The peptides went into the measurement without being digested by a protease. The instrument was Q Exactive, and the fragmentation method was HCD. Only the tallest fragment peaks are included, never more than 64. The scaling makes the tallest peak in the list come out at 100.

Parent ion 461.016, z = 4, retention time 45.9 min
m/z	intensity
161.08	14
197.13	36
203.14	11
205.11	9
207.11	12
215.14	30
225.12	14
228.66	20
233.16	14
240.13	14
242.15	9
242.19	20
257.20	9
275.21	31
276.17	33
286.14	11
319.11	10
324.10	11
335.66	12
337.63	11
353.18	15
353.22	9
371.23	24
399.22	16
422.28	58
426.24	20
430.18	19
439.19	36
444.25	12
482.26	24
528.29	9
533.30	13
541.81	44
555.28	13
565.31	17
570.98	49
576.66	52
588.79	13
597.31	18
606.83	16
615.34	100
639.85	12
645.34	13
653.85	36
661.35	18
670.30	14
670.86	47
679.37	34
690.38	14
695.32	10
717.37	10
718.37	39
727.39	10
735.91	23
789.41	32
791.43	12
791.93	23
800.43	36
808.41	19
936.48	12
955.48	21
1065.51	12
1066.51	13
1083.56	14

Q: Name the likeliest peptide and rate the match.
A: IKELQFYRNNIFKK (99%)

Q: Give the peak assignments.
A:
* 242.15 = int LQ
* 242.19 = b2+
* 257.20 = y2-H2O+
* 275.21 = y2+
* 276.17 = int FK
* 353.22 = b3-H2O+
* 371.23 = b3+
* 422.28 = y3+
* 533.30 = y8-NH3++
* 541.81 = y8++
* 576.66 = y13+++
* 606.83 = y9-NH3++
* 615.34 = y9++
* 645.34 = b10-NH3++
* 653.85 = b10++
* 670.86 = y10-NH3++
* 679.37 = y10++
* 735.91 = y11++
* 791.43 = y12-H2O++
* 791.93 = y12-NH3++
* 800.43 = y12++

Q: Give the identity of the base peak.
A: It is y9++ at m/z 615.34: the last 9 residues (FYRNNIFKK), charge 2+.

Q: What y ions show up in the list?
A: y2, y3, y8, y9, y10, y11, y12 and y13.

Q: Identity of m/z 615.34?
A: The identity of the m/z 615.34 peak is y9++: the last 9 residues (FYRNNIFKK), charge 2+.